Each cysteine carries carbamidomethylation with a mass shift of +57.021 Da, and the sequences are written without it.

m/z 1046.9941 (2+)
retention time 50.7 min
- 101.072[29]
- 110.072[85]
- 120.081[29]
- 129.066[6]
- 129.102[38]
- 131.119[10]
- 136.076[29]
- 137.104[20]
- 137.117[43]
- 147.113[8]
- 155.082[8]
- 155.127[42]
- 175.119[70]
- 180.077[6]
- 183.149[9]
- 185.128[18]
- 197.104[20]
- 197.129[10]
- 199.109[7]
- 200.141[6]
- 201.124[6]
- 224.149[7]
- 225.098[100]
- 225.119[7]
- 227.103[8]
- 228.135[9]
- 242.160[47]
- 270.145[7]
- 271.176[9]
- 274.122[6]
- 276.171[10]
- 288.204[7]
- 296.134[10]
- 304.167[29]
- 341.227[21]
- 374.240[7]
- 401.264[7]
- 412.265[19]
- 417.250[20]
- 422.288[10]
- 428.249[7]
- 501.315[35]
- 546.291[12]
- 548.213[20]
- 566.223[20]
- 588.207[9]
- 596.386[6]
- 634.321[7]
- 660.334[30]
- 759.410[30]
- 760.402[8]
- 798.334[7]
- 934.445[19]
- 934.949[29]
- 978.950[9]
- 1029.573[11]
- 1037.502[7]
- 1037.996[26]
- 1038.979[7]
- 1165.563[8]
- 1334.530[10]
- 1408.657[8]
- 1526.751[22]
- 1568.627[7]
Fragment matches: {"imm H": 110.072, "y2": 242.160, "y1-H2O": 137.117, "y1": 155.127, "imm Y": 136.076, "imm Q": 101.072, "precursor-H2O++": 1037.996, "y3": 341.227, "y4": 412.265, "b10": 1334.530, "b12": 1568.627, "b6": 798.334, "y2-H2O": 224.149, "y6": 596.386, "b2": 274.122}
Matches:
- LCSWNHYNMQYALAVSK[Label:13C(6)15N(2)] [almost certain, 99%]
Mods: a heavy SILAC label on K17
Calculated monoisotopic mass: 2091.9750 Da
Precursor error: -0.6 ppm
Explained intensity: 32%
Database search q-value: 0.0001
Source protein: Periodic tryptophan protein 2 homolog (PWP2, Q15269)
Species: Homo sapiens
Order not fixed by the main ion series: L1-C2, S3-H6, Y7-Q10

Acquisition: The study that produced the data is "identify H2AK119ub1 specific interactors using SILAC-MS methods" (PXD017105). Sample organism: Homo sapiens. Experimental condition: strain: HEK293T; material: nuclear extract pull-down; extract: mononucleosome pull-down, in-gel digest; bait: H2AK119ub1 mononucleosome and unmodified H2A mononucleosome mixed. Digestion enzyme: trypsin. Measured on Q Exactive (HCD).